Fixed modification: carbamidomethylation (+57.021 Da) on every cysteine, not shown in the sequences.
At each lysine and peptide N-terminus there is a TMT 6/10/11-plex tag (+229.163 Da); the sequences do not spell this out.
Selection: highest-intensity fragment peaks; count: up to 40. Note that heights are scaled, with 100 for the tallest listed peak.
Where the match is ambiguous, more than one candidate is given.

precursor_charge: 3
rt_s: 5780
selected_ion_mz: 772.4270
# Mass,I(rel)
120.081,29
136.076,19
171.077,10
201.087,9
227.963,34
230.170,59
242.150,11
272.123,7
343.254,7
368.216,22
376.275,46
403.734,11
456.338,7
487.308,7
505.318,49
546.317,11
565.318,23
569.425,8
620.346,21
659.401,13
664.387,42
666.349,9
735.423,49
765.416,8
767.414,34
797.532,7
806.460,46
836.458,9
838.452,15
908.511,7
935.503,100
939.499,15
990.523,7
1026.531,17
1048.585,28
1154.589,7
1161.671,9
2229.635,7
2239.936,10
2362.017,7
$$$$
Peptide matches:
1) SFTVAAEIIQSTAFDEK (confidence 0.90)
Mods: only the fixed ones
Theoretical neutral mass: 2314.2462 Da
Intensity explained: 75%
Protein's organism: Drosophila melanogaster
Order not shown by the fragments: S1-T3
Matched peaks: imm. F at 120.081 | AE internal at 201.087 | cleaved tag at 230.170 | IQ internal at 242.150 | AAE internal at 272.123 | y1 at 376.275 | y2-H2O at 487.308 | y2 at 505.318 | b3 at 565.318 | y3 at 620.346 | b4 at 664.387 | b5 at 735.423 | y4 at 767.414 | b6 at 806.460 | y5 at 838.452 | b7 at 935.503 | y6 at 939.499 | y7 at 1026.531 | b8 at 1048.585 | y8 at 1154.589 | b9 at 1161.671

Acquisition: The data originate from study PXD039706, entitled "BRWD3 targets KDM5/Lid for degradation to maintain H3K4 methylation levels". Sample source (organism): Drosophila melanogaster. The sample: material: embryos; time: 18-24 h after egg laying; extract: anti-HA immunoprecipitation; mixed conditions: BRWD3-HA IP and Oregon-R control IP, 3 replicates each. Proteolysis was carried out with trypsin. Acquisition details: instrument Orbitrap Fusion, fragmentation HCD.